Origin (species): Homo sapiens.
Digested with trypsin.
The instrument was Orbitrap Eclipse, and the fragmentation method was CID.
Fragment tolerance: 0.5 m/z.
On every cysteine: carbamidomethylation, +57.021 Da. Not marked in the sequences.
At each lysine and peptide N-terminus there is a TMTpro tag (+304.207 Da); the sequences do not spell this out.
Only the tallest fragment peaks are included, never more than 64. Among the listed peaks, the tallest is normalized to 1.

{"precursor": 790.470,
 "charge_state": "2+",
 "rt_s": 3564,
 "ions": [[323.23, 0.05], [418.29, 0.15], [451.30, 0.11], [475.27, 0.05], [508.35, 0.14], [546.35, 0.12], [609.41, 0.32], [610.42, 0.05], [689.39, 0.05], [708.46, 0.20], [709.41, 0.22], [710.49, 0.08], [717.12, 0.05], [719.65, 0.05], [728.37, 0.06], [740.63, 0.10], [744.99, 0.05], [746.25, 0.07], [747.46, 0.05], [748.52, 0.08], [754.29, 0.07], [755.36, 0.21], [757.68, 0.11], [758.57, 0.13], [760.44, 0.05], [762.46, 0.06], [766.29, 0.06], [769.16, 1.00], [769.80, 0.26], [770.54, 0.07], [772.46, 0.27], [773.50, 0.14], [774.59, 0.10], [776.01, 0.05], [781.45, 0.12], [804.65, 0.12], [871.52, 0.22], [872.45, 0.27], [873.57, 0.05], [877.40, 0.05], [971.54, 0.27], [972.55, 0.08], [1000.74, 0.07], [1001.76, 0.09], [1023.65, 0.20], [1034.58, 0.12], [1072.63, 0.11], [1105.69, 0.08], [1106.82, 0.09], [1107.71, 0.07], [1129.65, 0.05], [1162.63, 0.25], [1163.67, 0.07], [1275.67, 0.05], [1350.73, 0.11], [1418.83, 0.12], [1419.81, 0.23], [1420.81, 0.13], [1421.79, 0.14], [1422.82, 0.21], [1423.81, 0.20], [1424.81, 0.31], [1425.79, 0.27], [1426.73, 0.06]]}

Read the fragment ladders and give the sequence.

In neutral form, the 2+ precursor at m/z 790.470 has a mass of 1578.925 Da.

With water plus a proton (19.018) as the starting point, the y ladder from the C-terminus reads:
y1 451.30: +432.28 = K(+304.21)
y2 508.35: +57.05 = G
y3 609.41: +101.06 = T
y4 708.46: +99.05 = V
y5 871.52: +163.06 = Y
y6 1034.58: +163.06 = Y
y7 1105.69: +71.11 = A
y8 1162.63: +56.94 = G
Beyond the last y ion, up to the whole peptide (MH+): 417.30 = L/I with the terminal +304.21

b series read N-terminus first; origin at a proton (1.007):
b1 418.29: +417.28 = L/I with the terminal +304.21
b2 475.27: +56.98 = G
b3 546.35: +71.08 = A
b4 709.41: +163.06 = Y
b5 872.45: +163.04 = Y
b6 971.54: +99.09 = V
b7 1072.63: +101.09 = T
b8 1129.65: +57.02 = G
Interval from the last b ion to the full peptide (MH+ less H2O): 432.27 = K(+304.21)

The matched sequence, LGAYYVTGK, has a theoretical mass of 1578.927 Da. The mass differences alone cannot distinguish L from I.

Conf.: secure
Peak identities: 418.29: b1+ | 451.30: y1+ | 475.27: b2+ | 508.35: y2+ | 546.35: b3+ | 609.41: y3+ | 610.42: y3+ 13C | 708.46: y4+ | 709.41: b4+ | 710.49: b4+ 13C | 781.45: precursor-H2O++ | 871.52: y5+ | 872.45: b5+ | 873.57: b5+ 13C | 971.54: b6+ | 972.55: b6+ 13C | 1034.58: y6+ | 1072.63: b7+ | 1105.69: y7+ | 1129.65: b8+ | 1162.63: y8+ | 1163.67: y8+ 13C